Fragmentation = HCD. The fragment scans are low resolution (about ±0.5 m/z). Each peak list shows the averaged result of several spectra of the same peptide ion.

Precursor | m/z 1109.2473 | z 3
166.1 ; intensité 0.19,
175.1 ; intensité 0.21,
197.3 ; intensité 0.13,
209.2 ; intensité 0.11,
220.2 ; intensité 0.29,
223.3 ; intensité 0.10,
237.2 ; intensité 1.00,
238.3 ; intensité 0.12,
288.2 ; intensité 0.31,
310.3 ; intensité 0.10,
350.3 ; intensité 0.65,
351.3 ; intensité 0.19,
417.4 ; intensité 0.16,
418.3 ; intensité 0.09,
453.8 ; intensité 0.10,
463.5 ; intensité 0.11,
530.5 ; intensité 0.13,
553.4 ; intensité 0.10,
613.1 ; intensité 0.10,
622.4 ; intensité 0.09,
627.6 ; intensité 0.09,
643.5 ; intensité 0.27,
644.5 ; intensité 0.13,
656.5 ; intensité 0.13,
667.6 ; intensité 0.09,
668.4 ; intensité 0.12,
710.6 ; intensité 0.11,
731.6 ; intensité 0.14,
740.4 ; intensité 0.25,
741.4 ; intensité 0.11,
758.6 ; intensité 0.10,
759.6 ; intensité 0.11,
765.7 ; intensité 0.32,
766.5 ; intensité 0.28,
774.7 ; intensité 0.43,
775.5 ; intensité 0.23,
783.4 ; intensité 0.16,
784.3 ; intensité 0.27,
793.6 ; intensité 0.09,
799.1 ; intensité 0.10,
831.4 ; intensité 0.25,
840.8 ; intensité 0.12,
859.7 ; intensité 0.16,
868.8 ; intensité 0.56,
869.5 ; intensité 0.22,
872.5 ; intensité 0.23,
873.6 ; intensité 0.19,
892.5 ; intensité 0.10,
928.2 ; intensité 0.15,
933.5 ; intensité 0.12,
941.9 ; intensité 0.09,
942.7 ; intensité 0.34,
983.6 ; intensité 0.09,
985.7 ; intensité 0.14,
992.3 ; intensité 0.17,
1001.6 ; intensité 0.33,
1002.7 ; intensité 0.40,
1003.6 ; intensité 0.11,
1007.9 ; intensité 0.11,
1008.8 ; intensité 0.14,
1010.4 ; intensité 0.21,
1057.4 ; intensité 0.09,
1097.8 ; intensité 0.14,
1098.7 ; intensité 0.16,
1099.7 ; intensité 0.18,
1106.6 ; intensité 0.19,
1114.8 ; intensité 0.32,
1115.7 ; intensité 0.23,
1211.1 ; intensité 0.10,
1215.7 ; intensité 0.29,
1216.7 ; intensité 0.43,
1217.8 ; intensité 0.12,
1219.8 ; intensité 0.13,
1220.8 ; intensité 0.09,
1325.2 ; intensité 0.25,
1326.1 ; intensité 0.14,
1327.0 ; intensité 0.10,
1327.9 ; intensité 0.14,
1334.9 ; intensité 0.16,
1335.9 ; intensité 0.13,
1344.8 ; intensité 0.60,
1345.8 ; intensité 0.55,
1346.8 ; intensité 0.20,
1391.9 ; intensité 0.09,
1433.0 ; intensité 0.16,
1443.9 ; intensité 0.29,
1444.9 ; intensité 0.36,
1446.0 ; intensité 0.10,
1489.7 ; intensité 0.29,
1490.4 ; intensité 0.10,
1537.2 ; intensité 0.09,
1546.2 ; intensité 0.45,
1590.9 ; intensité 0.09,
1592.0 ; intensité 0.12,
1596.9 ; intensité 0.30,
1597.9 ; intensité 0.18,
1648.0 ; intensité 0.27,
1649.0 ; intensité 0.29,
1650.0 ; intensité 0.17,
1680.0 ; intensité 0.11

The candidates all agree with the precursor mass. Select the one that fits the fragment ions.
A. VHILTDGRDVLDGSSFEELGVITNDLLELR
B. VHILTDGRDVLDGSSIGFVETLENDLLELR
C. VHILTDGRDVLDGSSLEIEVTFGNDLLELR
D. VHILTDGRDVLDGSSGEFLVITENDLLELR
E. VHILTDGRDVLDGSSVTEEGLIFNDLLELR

B; VHILTDGRDVLDGSSIGFVETLENDLLELR.

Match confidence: high, 99%
Peaks accounted for: 237.2 b2, 350.3 b3, 1344.8 y11, 868.8 b17^2, 1345.8 y11 13C, 774.7 b15-H2O^2, 1001.6 y8, 1114.8 y9, 288.2 y2, 1443.9 y12, 1215.7 y10, 1649.0 y14 13C, 1648.0 y14, 643.5 y5, 872.5 y7, 1115.7 y9 13C, 175.1 y1, 1106.6 b10 or b21^2, 351.3 b3 13C, 417.4 y3, 783.4 b15^2, 1334.9 b12, 644.5 y5 13C, 1219.8 b11, 530.5 y4, 1335.9 b12 13C, 209.2 a2 or y3^2, 463.5 b4, 892.5 b8, 758.6 y6, 983.6 y8-H2O, 1220.8 b11 13C, 1391.9 b13, 1590.9 y13